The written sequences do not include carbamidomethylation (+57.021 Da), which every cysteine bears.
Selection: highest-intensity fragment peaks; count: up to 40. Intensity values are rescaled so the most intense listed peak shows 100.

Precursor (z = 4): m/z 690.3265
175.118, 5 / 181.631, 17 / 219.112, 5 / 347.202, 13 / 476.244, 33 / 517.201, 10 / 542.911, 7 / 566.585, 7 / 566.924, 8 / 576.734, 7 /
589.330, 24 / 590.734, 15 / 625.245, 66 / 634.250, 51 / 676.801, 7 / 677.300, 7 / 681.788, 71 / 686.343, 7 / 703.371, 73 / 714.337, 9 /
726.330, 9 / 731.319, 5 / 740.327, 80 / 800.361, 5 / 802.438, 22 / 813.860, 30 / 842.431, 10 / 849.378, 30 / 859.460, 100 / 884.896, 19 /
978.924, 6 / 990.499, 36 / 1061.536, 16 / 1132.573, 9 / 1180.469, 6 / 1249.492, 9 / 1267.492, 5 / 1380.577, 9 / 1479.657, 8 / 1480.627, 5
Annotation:
| m/z | ion |
|---|---|
| 859.460 | y(8)+ |
| 740.327 | b(13)++ |
| 703.371 | y(6)+ |
| 681.788 | b(12)-H2O++ |
| 625.245 | b(11)-H2O++ |
| 634.250 | b(11)++ |
| 990.499 | y(9)+ |
| 476.244 | y(4)+ |
| 849.378 | b(15)++ |
| 813.860 | b(14)++ |
| 589.330 | y(5)+ |
| 802.438 | y(7)+ |
| 884.896 | b(16)++ |
| 1061.536 | y(10)+ |
| 590.734 | b(10)++ |
| 347.202 | y(3)+ |
| 517.201 | b(9)++ |
| 842.431 | y(8)-NH3+ |
| 1380.577 | b(12)+ |
| 1249.492 | b(11)-H2O+ |
| 1132.573 | y(11)+ |
| 566.924 | b(15)+++ M+1 |
| 1479.657 | b(13)+ |
| 542.911 | b(14)+++ |
| 686.343 | y(6)-NH3+ |
| 566.585 | b(15)+++ |
| 978.924 | b(18)++ |
| 1180.469 | b(10)+ |
| 219.112 | int. FA |
| 1267.492 | b(11)+ |
| 731.319 | b(13)-H2O++ |
| 175.118 | y(1)+ |
Peptide candidates: {"DVHDGHEENFSIVFAAMGVNLETAR": 0.99}
Formula: C119H180N34O40S
Theoretical neutral mass: 2757.2817 Da
Share of listed intensity explained: 92%
Protein match: V-type proton ATPase subunit B (VMA2, P16140)
Precursor neutral mass: 2757.277 Da

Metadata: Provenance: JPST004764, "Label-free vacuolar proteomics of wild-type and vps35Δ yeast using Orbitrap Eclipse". The material is from Saccharomyces cerevisiae. Vacuole isolation from stationary-phase cells; digestion with the Preomics iST kit; label-free DDA on an Orbitrap Eclipse with FAIMS (-45/-65 V); Proteome Discoverer search against UniProt yeast, 1% FDR. The sample was digested using trypsin. The mass spectrometer used was Orbitrap Eclipse, with HCD as the fragmentation method.